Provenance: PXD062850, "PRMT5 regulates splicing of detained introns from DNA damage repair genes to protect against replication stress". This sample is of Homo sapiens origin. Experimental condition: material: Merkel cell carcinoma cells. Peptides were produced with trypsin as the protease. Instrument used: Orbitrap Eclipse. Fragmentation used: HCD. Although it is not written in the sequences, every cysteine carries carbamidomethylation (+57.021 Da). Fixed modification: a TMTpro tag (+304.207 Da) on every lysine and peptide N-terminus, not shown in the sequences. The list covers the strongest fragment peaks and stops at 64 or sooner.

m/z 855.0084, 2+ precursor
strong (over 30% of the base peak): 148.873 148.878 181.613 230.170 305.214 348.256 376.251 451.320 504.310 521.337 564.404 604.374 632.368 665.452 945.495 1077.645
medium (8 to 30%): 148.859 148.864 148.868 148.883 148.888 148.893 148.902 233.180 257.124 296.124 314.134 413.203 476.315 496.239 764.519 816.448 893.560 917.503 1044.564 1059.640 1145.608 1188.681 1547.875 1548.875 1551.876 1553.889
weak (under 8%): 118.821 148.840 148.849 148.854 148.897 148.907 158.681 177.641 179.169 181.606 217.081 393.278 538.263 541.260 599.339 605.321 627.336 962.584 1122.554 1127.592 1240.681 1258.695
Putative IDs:
#1 AQQPSEVTLK (prob. 99%)
Molecular formula: C63[13C]14H131N15[15N]4O23
Matched intensity: 66%
Cleavages seen: 8 of 9
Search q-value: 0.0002
Source protein: Arf-GAP with SH3 domain, ANK repeat and PH domain-containing protein 1 (ASAP1, Q9ULH1)
Location: 1011-1020
Peak annotations:
ion	m/z
y1+	451.32
y2+	564.40
y3+	665.45
y4+	764.52
y5+	893.56
y7+	1077.65
b1+	376.25
b2+	504.31
b3+	632.37
b5+	816.45
b6+	945.50
b7+	1044.56
b8+	1145.61
b9+	1258.70
y6-H2O+	962.58
y7-H2O+	1059.64
y8-NH3+	1188.68
b8-H2O+	1127.59
b9-H2O+	1240.68
a1+	348.26
a2+	476.32
a3+	604.37
a6+	917.50
internal SE	217.08
internal QQ	257.12
internal PSE-H2O	296.12
internal PSE	314.13
internal PSEV	413.20
internal PSEVTL	627.34
cleaved tag	305.21